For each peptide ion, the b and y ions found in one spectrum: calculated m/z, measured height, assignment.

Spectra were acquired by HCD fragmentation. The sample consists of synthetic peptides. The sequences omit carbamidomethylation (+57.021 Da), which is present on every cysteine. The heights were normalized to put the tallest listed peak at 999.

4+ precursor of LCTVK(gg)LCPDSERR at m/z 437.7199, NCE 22
166.114 : 50 = y2++
175.119 : 30 = y1+
253.796 : 10 = y6+++
274.122 : 280 = b2+
274.151 : 200 = y4++
307.140 : 30 = y7+++
331.220 : 30 = y2+
331.664 : 20 = y5++
344.835 : 30 = y8+++
358.692 : 130 = b5++
375.170 : 90 = b3+
380.191 : 999 = y6++
415.234 : 90 = b6++
425.547 : 390 = y9+++
458.570 : 130 = y10+++
460.206 : 769 = y7++
460.263 : 30 = y3+
474.238 : 90 = b4+
492.253 : 679 = y11+++
495.249 : 50 = b7++
516.748 : 979 = y8++
545.596 : 899 = y12+++
637.817 : 280 = y9++
687.351 : 70 = y10++
716.376 : 70 = b5+
829.460 : 30 = b6+

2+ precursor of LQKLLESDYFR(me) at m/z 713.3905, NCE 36
189.135 : 290 = y1+
242.150 : 420 = b2+
336.203 : 30 = y2+
370.245 : 100 = b3+
483.329 : 280 = b4+
499.266 : 490 = y3+
592.819 : 130 = y9++
596.413 : 40 = b5+
614.293 : 70 = y4+
701.325 : 380 = y5+
830.368 : 579 = y6+
943.452 : 999 = y7+
1056.536 : 909 = y8+
1184.631 : 549 = y9+

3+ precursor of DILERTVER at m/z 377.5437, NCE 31
175.119 : 120 = y1+
229.118 : 40 = b2+
304.162 : 30 = y2+
330.693 : 60 = y5++
395.214 : 150 = y6++
403.230 : 10 = y3+
451.756 : 999 = y7++
504.278 : 50 = y4+
508.298 : 20 = y8++
728.394 : 60 = b6+

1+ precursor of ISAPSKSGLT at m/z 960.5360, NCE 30
201.123 : 20 = b2+
272.160 : 30 = b3+
369.213 : 30 = b4+
456.245 : 30 = b5+
505.298 : 250 = y5+
584.340 : 140 = b6+
592.330 : 50 = y6+
671.372 : 380 = b7+
689.383 : 999 = y7+
728.394 : 200 = b8+
760.420 : 270 = y8+
841.478 : 370 = b9+
847.452 : 80 = y9+

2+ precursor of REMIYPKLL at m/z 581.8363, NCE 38
132.102 : 20 = y1+
245.186 : 70 = y2+
286.151 : 20 = b2+
373.281 : 20 = y3+
417.191 : 70 = b3+
470.334 : 20 = y4+
516.289 : 190 = b8++
530.276 : 430 = b4+
693.339 : 999 = b5+
790.392 : 40 = b6+
918.487 : 300 = b7+

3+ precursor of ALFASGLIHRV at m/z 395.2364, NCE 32
118.086 : 30 = y1+
185.128 : 200 = b2+
206.127 : 50 = y3++
262.669 : 100 = y4++
274.187 : 150 = y2+
319.211 : 60 = y5++
347.722 : 130 = y6++
391.238 : 230 = y7++
411.246 : 649 = y3+
426.756 : 100 = y8++
500.290 : 60 = y9++
524.330 : 699 = y4+
637.414 : 120 = y5+
694.436 : 420 = y6+
781.468 : 999 = y7+
852.505 : 400 = y8+

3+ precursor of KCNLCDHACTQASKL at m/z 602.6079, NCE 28
132.102 : 111 = y1+
260.197 : 378 = y2+
289.133 : 67 = b2+
347.229 : 155 = y3+
418.266 : 89 = y4+
464.692 : 333 = b7++
500.210 : 200 = b8++
508.253 : 155 = y9++
516.260 : 67 = b4+
546.325 : 22 = y5+
565.767 : 44 = y10++
580.226 : 133 = b9++
630.750 : 111 = b10++
645.782 : 89 = y11++
676.291 : 44 = b5+
694.779 : 378 = b11++
702.324 : 67 = y12++
730.297 : 755 = b12++
759.345 : 244 = y13++
773.813 : 999 = b13++
791.317 : 133 = b6+
807.403 : 155 = y7+
837.861 : 155 = b14++
839.361 : 711 = y14++
878.440 : 155 = y8+
928.376 : 44 = b7+
999.414 : 22 = b8+
1260.492 : 22 = b10+

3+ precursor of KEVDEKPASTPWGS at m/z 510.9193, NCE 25
106.050 : 768 = y1+
163.071 : 704 = y2+
258.145 : 38 = b2+
349.151 : 38 = y3+
357.213 : 90 = b3+
365.193 : 13 = b6++
446.203 : 115 = y4+
449.237 : 38 = b8++
472.240 : 141 = b4+
492.753 : 38 = b9++
543.277 : 359 = b10++
547.251 : 38 = y5+
591.804 : 282 = b11++
601.283 : 192 = b5+
684.843 : 999 = b12++
713.354 : 640 = b13++
729.378 : 90 = b6+
802.373 : 13 = y8+
826.430 : 13 = b7+
1085.547 : 26 = b10+

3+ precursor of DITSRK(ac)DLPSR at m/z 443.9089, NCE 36
175.119 : 270 = y1+
229.118 : 80 = b2+
262.151 : 20 = y2+
359.204 : 310 = y3+
472.288 : 450 = y4+
500.780 : 180 = y8++
551.304 : 999 = y9++
587.315 : 90 = y5+
743.405 : 130 = b6+
757.420 : 120 = y6+
858.432 : 50 = b7+

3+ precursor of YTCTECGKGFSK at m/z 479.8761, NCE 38
147.113 : 500 = y1+
234.145 : 749 = y2+
265.118 : 250 = b2+
381.213 : 187 = y3+
392.195 : 250 = y7++
438.235 : 937 = y4+
507.240 : 250 = y9++
566.330 : 250 = y5+
587.255 : 375 = y10++
623.351 : 812 = y6+
783.382 : 999 = y7+
912.424 : 624 = y8+
1013.472 : 687 = y9+

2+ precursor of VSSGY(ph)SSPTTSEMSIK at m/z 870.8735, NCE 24
147.113 : 110 = y1+
187.108 : 30 = b2+
260.197 : 40 = y2+
347.229 : 150 = y3+
478.269 : 90 = y4+
574.191 : 270 = b5+
607.312 : 70 = y5+
661.223 : 70 = b6+
694.344 : 160 = y6+
734.307 : 210 = y13++
748.255 : 140 = b7+
777.823 : 879 = y14++
795.392 : 150 = y7+
821.339 : 410 = y15++
896.439 : 30 = y8+
993.492 : 999 = y9+
1080.524 : 380 = y10+
1167.556 : 509 = y11+
1394.518 : 40 = b13+
1410.586 : 70 = y12+
1467.607 : 80 = y13+
1554.639 : 50 = y14+

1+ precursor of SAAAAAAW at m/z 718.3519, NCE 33
159.076 : 187 = b2+
205.097 : 220 = y1+
230.114 : 494 = b3+
276.134 : 241 = y2+
301.151 : 680 = b4+
372.188 : 999 = b5+
443.225 : 714 = b6+
514.262 : 110 = b7+

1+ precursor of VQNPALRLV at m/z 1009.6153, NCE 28
510.267 : 170 = b5+
623.351 : 130 = b6+
668.445 : 380 = y6+
779.452 : 529 = b7+
892.536 : 390 = b8+
910.547 : 999 = y8+